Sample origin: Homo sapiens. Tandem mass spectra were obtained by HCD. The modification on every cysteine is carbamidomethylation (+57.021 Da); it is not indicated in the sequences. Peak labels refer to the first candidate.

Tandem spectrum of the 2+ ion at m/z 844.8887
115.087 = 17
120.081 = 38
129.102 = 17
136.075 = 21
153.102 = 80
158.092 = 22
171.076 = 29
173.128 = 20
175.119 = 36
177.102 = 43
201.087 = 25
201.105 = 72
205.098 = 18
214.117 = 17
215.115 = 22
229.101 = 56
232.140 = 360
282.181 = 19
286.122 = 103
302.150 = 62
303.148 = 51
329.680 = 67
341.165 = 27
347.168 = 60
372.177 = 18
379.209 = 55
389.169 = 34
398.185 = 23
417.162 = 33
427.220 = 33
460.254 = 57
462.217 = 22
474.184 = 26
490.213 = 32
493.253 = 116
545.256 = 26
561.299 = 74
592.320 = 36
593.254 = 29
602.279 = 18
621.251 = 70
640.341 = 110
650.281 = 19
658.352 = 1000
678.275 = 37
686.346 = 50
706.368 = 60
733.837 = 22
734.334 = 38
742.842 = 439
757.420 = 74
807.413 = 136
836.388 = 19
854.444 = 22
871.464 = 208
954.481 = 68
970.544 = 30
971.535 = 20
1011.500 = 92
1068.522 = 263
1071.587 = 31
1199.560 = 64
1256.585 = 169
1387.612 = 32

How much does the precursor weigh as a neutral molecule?
1687.763 Da, the result of (m/z minus 1.00728) times 2.

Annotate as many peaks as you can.
y14++ 742.842, y2+ 232.140, y10+ 1068.522, y12+ 1256.585, y7+ 807.413, y4+ 493.253, internal PMG 286.122, y9+ 1011.500, internal PM-CO 201.105, b6+ 621.251, y8+ 954.481, y11+ 1199.560, b3+ 302.150, y6+ 706.368, internal PM 229.101, y3+ 379.209, a2+ 177.102, y14-NH3++ 734.334, imm F 120.081, b7+ 678.275, y1+ 175.119, y5+ 592.320, internal PMGM 417.162, b5+ 490.213, y13+ 1387.612, a6+ 593.254, internal PMGMG 474.184, y1-NH3+ 158.092, y2-NH3+ 215.115, y14-H2O++ 733.837, a5+ 462.217, a7+ 650.281, b2+ 205.098, internal NV 214.117

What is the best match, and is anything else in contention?
  GFPMGMGGFTNVNFGR [99%]

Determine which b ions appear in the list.
b2, b3, b5, b6 and b7.